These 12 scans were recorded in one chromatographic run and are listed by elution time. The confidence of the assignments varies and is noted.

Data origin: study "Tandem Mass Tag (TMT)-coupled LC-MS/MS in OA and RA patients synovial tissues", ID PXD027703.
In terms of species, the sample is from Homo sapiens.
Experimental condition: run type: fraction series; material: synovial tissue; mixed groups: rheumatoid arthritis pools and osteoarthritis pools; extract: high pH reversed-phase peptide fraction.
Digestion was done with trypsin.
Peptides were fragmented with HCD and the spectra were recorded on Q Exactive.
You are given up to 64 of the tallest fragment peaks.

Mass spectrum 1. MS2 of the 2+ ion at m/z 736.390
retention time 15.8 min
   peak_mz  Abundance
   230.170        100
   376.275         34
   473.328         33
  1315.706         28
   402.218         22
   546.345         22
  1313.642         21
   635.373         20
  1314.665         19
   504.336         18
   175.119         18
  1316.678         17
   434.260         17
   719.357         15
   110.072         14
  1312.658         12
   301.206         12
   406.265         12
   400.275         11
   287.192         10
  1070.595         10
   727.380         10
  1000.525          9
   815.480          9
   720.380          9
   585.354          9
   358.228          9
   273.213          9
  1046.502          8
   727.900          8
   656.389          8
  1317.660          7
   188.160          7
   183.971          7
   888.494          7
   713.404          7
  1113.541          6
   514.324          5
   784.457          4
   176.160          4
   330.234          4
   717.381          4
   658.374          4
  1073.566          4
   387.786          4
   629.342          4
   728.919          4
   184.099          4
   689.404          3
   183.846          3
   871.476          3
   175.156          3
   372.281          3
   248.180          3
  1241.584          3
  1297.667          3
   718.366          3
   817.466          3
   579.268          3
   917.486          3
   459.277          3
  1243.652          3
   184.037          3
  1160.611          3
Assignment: [+229.1629]-QTQAMQELHR via the M+1 peak
Confidence: 70%
Runners-up: n/a
Observed mass: 1470.765 Da (M+1 peak)
Annotated peaks:
- y1, 175.12
- y9, 1113.54
- b1, 358.23
- b2, 459.28
- b4, 658.37
- b6, 917.49
- b7, 1046.50
- a1, 330.23
- precursor-NH3++, 727.38
- H immonium, 110.07
- whole tag, 230.17

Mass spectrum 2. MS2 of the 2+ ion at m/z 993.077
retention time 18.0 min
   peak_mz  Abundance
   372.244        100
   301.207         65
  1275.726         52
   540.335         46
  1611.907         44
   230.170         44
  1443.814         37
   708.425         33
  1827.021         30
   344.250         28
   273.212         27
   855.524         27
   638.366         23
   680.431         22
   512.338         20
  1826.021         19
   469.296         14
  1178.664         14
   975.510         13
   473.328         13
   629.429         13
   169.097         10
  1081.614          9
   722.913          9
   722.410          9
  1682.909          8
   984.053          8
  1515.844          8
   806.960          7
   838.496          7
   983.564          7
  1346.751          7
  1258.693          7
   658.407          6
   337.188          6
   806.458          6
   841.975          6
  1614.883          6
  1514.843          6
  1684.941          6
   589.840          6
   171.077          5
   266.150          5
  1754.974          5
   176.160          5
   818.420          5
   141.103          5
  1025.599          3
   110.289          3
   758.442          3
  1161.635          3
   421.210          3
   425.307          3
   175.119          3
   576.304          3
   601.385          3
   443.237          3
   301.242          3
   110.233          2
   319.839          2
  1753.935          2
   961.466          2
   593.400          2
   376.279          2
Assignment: [+229.1629]-AAPAPAPPPEPERPK[+229.1629] via the M+2 peak
Confidence: 99%
Runners-up: n/a
From protein: Myosin light chain 3 (MYL3, P08590) | Species: Homo sapiens | Observed mass: 1984.139 Da (M+2 peak) | Order not shown by the fragments: P9-E10, P11-E12
Annotated peaks:
- y1, 376.28
- y2, 473.33
- y3, 629.43
- y5, 855.52
- y7, 1081.61
- y8, 1178.66
- y8++, 589.84
- y9, 1275.73
- y9++, 638.37
- y10, 1346.75
- y11, 1443.81
- y11++, 722.41
- y12, 1514.84
- y13, 1611.91
- y13++, 806.46
- y14++, 841.98
- b1, 301.21
- b2, 372.24
- b3, 469.30
- b4, 540.34
- b6, 708.43
- y5-NH3, 838.50
- y8-NH3, 1161.64
- y9-NH3, 1258.69
- a1, 273.21
- a2, 344.25
- a4, 512.34
- a6, 680.43
- precursor-NH3++, 983.56
- AP-CO internal, 141.10
- AP internal, 169.10
- PAP internal, 266.15
- APAP internal, 337.19
- PPPE internal, 421.21
- whole tag, 230.17
- y11++ iso1, 722.91
- y13++ iso1, 806.96
- y12 iso1, 1515.84

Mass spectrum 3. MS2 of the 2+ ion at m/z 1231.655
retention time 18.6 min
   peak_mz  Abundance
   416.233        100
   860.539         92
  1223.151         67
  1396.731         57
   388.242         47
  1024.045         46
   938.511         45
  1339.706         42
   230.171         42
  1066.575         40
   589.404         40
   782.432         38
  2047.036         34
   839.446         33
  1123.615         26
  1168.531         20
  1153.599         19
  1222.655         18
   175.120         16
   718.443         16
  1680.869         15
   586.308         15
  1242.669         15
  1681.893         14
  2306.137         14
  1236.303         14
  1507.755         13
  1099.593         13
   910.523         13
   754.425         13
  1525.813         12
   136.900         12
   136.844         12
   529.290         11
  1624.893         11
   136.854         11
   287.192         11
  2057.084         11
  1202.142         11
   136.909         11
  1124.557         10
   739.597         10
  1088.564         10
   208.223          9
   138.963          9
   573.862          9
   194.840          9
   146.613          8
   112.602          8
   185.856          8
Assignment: [+229.1629]-GEP[+15.9949]GPVGVQGPP[+15.9949]GPAGEEGK[+229.1629]R
Confidence: 70%
Runners-up: n/a
Observed mass: 2461.295 Da
Annotated peaks:
- y1, 175.12
- y3, 589.40
- y4, 718.44
- y10, 1242.67
- y11, 1339.71
- y12, 1396.73
- y15, 1680.87
- y19++, 1024.05
- y20++, 1088.56
- b1, 287.19
- b2, 416.23
- b3, 529.29
- b4, 586.31
- b6, 782.43
- b7, 839.45
- b8, 938.51
- b9, 1066.58
- b10, 1123.62
- y13-NH3, 1507.76
- a2, 388.24
- a8, 910.52
- precursor-H2O++, 1222.66
- precursor-NH3++, 1223.15
- whole tag, 230.17

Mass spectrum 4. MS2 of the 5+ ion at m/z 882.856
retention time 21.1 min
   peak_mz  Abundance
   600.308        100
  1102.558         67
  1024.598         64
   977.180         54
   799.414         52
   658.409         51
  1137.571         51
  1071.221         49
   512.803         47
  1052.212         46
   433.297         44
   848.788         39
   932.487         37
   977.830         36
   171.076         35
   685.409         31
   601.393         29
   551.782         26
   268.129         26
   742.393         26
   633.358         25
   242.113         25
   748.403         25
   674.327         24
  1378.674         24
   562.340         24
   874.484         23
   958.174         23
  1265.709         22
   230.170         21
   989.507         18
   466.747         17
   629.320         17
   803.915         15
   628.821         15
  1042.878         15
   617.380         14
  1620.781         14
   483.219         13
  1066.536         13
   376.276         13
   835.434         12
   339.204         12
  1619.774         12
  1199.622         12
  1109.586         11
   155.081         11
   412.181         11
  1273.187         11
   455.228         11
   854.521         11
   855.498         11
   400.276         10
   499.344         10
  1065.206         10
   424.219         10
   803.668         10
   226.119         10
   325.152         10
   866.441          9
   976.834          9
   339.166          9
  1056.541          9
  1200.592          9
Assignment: [+229.1629]-GLVGEP[+15.9949]GP[+15.9949]AGSK[+229.1629]GESGNK[+229.1629]GEP[+15.9949]GSAGP[+15.9949]QGPP[+15.9949]GPSGEEGK[+229.1629]
Confidence: 30%
Runners-up: n/a
Observed mass: 4409.244 Da
Annotated peaks:
- y1, 376.28
- y2, 433.30
- y3, 562.34
- y5, 748.40
- y6, 835.43
- y7, 932.49
- y7++, 466.75
- y8, 989.51
- y9, 1102.56
- y9++, 551.78
- y10++, 600.31
- y11++, 628.82
- b2, 400.28
- b3, 499.34
- b5, 685.41
- b27+++, 1052.21
- b28+++, 1071.22
- GP[+15.9949]A internal, 242.11
- GPP[+15.9949] internal, 268.13
- GPP[+15.9949]G internal, 325.15
- P[+15.9949]GP[+15.9949]AG internal, 412.18
- whole tag, 230.17
- y11++ iso1, 629.32

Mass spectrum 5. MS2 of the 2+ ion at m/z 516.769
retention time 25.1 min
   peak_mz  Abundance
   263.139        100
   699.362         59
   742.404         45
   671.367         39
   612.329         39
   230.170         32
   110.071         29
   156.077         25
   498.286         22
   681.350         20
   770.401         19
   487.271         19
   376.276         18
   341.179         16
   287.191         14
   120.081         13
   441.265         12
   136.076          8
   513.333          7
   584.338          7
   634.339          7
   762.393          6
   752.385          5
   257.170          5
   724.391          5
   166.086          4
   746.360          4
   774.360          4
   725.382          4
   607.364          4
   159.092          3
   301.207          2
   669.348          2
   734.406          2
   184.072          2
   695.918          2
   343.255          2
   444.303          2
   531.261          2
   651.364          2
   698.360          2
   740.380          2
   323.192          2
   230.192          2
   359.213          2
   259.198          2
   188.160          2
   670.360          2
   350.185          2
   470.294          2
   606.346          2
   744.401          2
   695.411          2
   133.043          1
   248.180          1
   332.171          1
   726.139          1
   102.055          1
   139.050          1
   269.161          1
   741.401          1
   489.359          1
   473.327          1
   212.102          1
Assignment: [+229.1629]-GPGGNSAPF
Confidence: 99%
Runners-up: n/a
From protein: Collagen alpha-1(XIV) chain (COL14A1, Q05707) | Species: Homo sapiens | Observed mass: 1031.523 Da | Termini: one end was not made by the enzyme | Order not shown by the fragments: P2-G3
Annotated peaks:
- y1, 166.09
- y2, 263.14
- b1, 287.19
- b3, 441.27
- b4, 498.29
- b5, 612.33
- b6, 699.36
- b7, 770.40
- b6-H2O, 681.35
- b7-H2O, 752.39
- a1, 259.20
- a4, 470.29
- a5, 584.34
- a6, 671.37
- a7, 742.40
- PGG internal, 212.10
- F immonium, 120.08
- whole tag, 230.17

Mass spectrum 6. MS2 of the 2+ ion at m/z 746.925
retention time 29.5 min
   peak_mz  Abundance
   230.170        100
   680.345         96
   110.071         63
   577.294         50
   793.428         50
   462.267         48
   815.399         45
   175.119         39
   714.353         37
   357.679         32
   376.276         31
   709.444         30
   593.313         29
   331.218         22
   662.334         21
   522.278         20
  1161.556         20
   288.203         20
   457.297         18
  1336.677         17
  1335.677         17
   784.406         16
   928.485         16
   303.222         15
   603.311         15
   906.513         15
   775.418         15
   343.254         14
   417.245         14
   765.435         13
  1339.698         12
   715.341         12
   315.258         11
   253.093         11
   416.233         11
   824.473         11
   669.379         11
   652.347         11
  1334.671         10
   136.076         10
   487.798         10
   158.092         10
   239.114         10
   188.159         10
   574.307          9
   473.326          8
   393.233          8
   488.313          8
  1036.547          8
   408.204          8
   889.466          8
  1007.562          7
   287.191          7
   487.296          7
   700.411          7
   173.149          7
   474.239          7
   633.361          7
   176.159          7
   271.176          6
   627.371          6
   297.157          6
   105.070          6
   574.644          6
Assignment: [+229.1629]-LNPDN[+0.9840]GYIK[+229.1629]
Confidence: 65%
Runners-up: n/a
Observed mass: 1491.835 Da
Annotated peaks:
- y1, 376.28
- y4, 709.44
- y5, 824.47
- y7, 1036.55
- b1, 343.25
- b2, 457.30
- b4, 669.38
- b5, 784.41
- b4-NH3, 652.35
- a1, 315.26
- Y immonium, 136.08
- whole tag, 230.17

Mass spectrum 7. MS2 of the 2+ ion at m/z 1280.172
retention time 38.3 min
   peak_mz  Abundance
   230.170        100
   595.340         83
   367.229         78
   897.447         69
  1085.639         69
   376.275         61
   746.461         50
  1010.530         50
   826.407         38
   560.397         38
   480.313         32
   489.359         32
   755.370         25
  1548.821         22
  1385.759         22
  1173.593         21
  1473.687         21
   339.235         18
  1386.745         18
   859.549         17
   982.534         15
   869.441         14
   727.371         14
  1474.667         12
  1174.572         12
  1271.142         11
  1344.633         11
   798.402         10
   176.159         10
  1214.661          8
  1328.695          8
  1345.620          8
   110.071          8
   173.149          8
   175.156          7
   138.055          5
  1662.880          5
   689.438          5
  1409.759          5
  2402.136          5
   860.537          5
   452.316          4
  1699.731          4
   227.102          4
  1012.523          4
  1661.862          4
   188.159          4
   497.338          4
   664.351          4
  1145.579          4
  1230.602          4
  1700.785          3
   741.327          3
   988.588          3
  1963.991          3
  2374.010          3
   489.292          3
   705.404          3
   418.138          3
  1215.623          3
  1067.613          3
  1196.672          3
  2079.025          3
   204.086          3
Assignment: [+229.1629]-HIDC[+57.0215]AAIYGNEPEIGEALK[+229.1629] via the M+1 peak
Confidence: 99%
Runners-up: n/a
From protein: Aldo-keto reductase family 1 member A1 (AKR1A1, P14550) | Species: Homo sapiens | Observed mass: 2558.329 Da (M+1 peak) | Order not shown by the fragments: N10-E11
Annotated peaks:
- y1, 376.28
- y2, 489.36
- y3, 560.40
- y4, 689.44
- y5, 746.46
- y6, 859.55
- y7, 988.59
- y8, 1085.64
- y11, 1385.76
- y12, 1548.82
- y16, 1963.99
- y17, 2079.03
- b1, 367.23
- b2, 480.31
- b3, 595.34
- b4, 755.37
- b5, 826.41
- b6, 897.45
- b7, 1010.53
- b8, 1173.59
- b9, 1230.60
- b11, 1473.69
- y9-H2O, 1196.67
- a1, 339.24
- a2, 452.32
- a4, 727.37
- a7, 982.53
- precursor-NH3++, 1271.14
- EP internal, 227.10
- DC[+57.0215]AA internal, 418.14
- H immonium, 110.07
- whole tag, 230.17

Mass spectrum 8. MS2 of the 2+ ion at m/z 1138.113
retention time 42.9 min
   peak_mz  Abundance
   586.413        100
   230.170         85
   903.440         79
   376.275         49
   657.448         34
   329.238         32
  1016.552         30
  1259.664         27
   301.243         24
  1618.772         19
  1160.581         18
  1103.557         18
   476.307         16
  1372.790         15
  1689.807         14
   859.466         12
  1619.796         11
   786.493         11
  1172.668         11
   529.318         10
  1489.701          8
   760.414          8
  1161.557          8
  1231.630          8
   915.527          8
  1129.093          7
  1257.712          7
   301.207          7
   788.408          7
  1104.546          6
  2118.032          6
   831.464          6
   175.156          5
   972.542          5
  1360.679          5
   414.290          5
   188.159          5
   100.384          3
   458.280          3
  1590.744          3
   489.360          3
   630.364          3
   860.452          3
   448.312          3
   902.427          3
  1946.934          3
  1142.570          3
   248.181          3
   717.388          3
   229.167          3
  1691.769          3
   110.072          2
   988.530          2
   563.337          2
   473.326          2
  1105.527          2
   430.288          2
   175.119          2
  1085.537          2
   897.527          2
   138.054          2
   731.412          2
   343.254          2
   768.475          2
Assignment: [+229.1629]-VFSN[-17.0265]GADLSGVTEEAPLK[+229.1629]
Confidence: 75%
Runners-up: n/a
Observed mass: 2274.211 Da
Annotated peaks:
- y1, 376.28
- y2, 489.36
- y3, 586.41
- y4, 657.45
- y5, 786.49
- y6, 915.53
- y9, 1172.67
- y10++, 630.36
- y11, 1372.79
- b1, 329.24
- b2, 476.31
- b3, 563.34
- b5, 717.39
- b6, 788.41
- b7, 903.44
- b9, 1103.56
- b10, 1160.58
- b11, 1259.66
- b12, 1360.68
- b14, 1618.77
- b15, 1689.81
- y5-H2O, 768.48
- y6-H2O, 897.53
- b9-H2O, 1085.54
- b10-H2O, 1142.57
- a1, 301.24
- a2, 448.31
- a6, 760.41
- precursor-H2O++, 1129.09
- whole tag, 230.17

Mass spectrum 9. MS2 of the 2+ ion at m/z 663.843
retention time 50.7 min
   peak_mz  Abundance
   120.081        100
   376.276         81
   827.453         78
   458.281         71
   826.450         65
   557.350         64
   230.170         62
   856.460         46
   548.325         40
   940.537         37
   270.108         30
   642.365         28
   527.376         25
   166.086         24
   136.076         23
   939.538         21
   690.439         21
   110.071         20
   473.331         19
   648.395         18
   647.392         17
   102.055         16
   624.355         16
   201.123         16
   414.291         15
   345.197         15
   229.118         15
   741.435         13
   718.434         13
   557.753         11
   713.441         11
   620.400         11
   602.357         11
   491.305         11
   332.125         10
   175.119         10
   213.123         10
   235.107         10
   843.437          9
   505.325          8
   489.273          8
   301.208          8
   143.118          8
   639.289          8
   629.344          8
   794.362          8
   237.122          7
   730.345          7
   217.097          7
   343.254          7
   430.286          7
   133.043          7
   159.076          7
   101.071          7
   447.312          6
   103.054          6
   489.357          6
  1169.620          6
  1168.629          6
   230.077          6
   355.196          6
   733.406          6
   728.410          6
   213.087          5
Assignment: [+229.1629]-LDPSVDFSAF
Confidence: 99%
Runners-up: n/a
From protein: E3 ubiquitin-protein ligase RNF213 (RNF213, Q63HN8) | Species: Homo sapiens | Observed mass: 1325.671 Da | Termini: one end was not made by the enzyme | Order not shown by the fragments: P3-S4, F7-S8
Annotated peaks:
- y1, 166.09
- y2, 237.12
- b1, 343.25
- b2, 458.28
- b4, 642.37
- b5, 741.44
- b6, 856.46
- b4-H2O, 624.36
- a2, 430.29
- a5, 713.44
- F immonium, 120.08
- whole tag, 230.17

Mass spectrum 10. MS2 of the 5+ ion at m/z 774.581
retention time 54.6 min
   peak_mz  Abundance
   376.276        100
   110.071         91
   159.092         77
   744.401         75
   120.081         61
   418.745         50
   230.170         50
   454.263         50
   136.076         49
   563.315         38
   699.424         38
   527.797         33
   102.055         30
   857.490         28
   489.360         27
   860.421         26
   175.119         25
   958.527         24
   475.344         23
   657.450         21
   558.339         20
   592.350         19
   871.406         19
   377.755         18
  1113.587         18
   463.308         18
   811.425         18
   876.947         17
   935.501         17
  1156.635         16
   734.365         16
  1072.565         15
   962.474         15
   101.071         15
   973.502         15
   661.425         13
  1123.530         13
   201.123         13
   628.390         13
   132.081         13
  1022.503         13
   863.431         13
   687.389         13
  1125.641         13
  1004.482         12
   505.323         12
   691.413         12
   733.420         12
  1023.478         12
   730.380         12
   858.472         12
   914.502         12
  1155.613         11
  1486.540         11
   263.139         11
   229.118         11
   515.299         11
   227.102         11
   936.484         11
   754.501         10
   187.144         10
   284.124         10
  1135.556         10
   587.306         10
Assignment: [+229.1629]-DGLLAHAFAPGTGVGGDSHFDDDELWTLGEGQVVR via the M+1 peak
Confidence: 90%
Runners-up: n/a
From protein: 72 kDa type IV collagenase (MMP2, P08253) | Species: Homo sapiens | Observed mass: 3867.869 Da (M+1 peak) | Order not shown by the fragments: D1-L3, P10-W26, G31-V34
Annotated peaks:
- y1, 175.12
- y5, 558.34
- y6, 687.39
- y7, 744.40
- y8, 857.49
- y9, 958.53
- b3, 515.30
- b4, 628.39
- b5, 699.42
- b6++, 418.75
- b7++, 454.26
- b8++, 527.80
- b9, 1125.64
- b9++, 563.32
- b27+++, 1004.48
- Q immonium, 101.07
- E immonium, 102.06
- H immonium, 110.07
- F immonium, 120.08
- W immonium, 159.09
- whole tag, 230.17

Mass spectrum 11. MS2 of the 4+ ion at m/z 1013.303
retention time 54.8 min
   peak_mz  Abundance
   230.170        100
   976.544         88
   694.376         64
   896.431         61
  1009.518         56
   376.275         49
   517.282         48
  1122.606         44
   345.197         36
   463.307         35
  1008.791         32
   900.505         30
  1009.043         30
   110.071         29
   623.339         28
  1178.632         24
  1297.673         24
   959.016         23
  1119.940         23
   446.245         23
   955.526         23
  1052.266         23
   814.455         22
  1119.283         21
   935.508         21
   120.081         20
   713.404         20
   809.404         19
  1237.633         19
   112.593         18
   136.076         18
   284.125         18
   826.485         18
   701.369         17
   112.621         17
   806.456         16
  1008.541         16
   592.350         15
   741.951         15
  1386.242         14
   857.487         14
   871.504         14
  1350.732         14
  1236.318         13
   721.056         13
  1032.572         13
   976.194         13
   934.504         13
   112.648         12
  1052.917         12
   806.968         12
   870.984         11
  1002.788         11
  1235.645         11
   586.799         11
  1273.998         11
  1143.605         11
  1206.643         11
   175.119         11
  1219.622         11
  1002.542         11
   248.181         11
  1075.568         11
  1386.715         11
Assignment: [+229.1629]-DTAPVLEGLK[+229.1629]EEEITK[+229.1629]EEIDILSDAC[+57.0215]SK[+229.1629] via the M+1 peak
Confidence: 99%
Runners-up: n/a
From protein: Mitochondrial proton/calcium exchanger protein (LETM1, O95202) | Species: Homo sapiens | Observed mass: 4049.183 Da (M+1 peak) | Order not shown by the fragments: P4-V5, G8-K10, I14-E17
Annotated peaks:
- y1, 376.28
- y2, 463.31
- y3, 623.34
- y4, 694.38
- y5, 809.40
- y6, 896.43
- y7, 1009.52
- y8, 1122.61
- y9, 1237.63
- b1, 345.20
- b2, 446.25
- b3, 517.28
- b5, 713.40
- b6, 826.49
- b7, 955.53
- b10++, 741.95
- b12++, 870.98
- b13++, 935.51
- b17+++, 857.49
- b18+++, 900.51
- b20+++, 976.54
- b24+++, 1119.28
- precursor-H2O++++, 1008.54
- precursor-NH3++++, 1008.79
- whole tag, 230.17
- precursor-NH3++++ iso1, 1009.04

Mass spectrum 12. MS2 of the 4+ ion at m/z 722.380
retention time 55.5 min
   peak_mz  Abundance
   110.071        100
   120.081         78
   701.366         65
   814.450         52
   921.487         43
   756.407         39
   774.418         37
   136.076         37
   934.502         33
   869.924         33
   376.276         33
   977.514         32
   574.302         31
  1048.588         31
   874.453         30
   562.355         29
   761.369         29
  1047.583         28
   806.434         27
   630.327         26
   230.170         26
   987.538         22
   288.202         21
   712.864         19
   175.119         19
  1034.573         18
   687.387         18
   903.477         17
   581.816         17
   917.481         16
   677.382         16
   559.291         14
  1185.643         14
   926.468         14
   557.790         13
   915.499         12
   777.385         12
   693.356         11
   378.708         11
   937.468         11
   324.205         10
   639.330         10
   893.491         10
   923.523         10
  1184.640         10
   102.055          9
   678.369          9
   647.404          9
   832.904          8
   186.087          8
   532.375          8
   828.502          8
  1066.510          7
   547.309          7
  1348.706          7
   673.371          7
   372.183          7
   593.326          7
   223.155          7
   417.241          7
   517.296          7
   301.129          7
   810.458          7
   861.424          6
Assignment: [+229.1629]-NTEISFILGQEFDEVTADDRK[+229.1629] via the M+1 peak
Confidence: 99%
Runners-up: n/a
From protein: Fatty acid-binding protein, adipocyte (FABP4, P15090) | Species: Homo sapiens | Observed mass: 2885.491 Da (M+1 peak) | Order not shown by the fragments: N1-E3, G9-Q10, V15-T16, A17-D18
Annotated peaks:
- y1, 376.28
- y2, 532.38
- y3, 647.40
- y3++, 324.21
- y5++, 417.24
- y7++, 517.30
- y8++, 581.82
- y9++, 639.33
- y10++, 712.86
- y11++, 777.39
- y13++, 869.92
- y14++, 926.47
- b3, 574.30
- b4, 687.39
- b5, 774.42
- b6, 921.49
- b7, 1034.57
- y6-NH3, 917.48
- y9-H2O++, 630.33
- y12-NH3++, 832.90
- b5-H2O, 756.41
- b6-H2O, 903.48
- a6, 893.49
- GQ internal, 186.09
- E immonium, 102.06
- F immonium, 120.08
- whole tag, 230.17